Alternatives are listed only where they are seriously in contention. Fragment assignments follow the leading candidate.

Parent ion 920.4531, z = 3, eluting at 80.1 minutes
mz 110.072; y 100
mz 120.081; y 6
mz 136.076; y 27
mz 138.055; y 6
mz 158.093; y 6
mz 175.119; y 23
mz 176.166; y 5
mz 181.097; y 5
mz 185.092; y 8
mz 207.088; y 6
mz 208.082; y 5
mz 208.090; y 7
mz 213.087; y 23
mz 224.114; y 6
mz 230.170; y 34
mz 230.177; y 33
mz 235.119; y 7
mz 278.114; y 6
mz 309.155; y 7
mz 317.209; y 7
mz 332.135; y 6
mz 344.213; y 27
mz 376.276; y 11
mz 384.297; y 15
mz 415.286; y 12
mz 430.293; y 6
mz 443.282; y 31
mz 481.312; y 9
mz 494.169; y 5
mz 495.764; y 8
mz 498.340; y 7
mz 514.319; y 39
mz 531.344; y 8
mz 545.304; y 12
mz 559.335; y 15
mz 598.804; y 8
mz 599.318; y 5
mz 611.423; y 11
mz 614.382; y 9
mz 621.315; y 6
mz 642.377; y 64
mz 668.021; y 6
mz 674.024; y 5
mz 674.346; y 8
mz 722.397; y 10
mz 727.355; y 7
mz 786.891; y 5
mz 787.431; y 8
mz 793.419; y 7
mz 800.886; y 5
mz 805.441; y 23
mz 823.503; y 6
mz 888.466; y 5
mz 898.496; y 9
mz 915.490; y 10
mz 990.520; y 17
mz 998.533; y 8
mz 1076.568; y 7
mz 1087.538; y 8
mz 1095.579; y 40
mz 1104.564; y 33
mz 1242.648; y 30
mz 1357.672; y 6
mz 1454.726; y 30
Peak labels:
175.119	y1 +R
545.304	y4 +QLE
674.346	y5 +E
787.431	y6 +I
915.490	y7 +Q
344.213	b1 +[+229.1629]-N
443.282	b2 +V
514.319	b3 +A
642.377	b4 +Q
805.441	b5 +Y
990.520	b7 +NA
1104.564	b8 +N
621.315	b9 2+ +H
727.355	b11 2+ +PD
800.886	b12 2+ +F
158.093	y1-NH3
998.533	y8-CH4SO
1095.579	y9-CH4SO
1242.648	y10-CH4SO
1357.672	y11-CH4SO
1454.726	y12-CH4SO
1087.538	b8-NH3
415.286	a2
614.382	a4
1076.568	a8
185.092	int(PD-CO)
213.087	int(PD)
235.119	int(HP)
278.114	int(YN)
110.072	Imm-H
120.081	Imm-F
136.076	Imm-Y
230.170	intact tag
Call: [+229.1629]-NVAQYNANHPDFPM[+15.9949]QIEQLER, 0.99
Mods: a TMT 6/10/11-plex tag on the N-terminus and oxidation on M14
Molecular formula: C117[13C]4H184N33[15N]O38S
Theoretical neutral mass: 2758.3336 Da
Error: +1.4 ppm
Share of listed intensity explained: 73%

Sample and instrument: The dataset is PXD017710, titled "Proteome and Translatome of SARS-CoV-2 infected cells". This one is from Homo sapiens. Proteolysis: trypsin. Acquisition details: instrument Q Exactive HF, fragmentation HCD.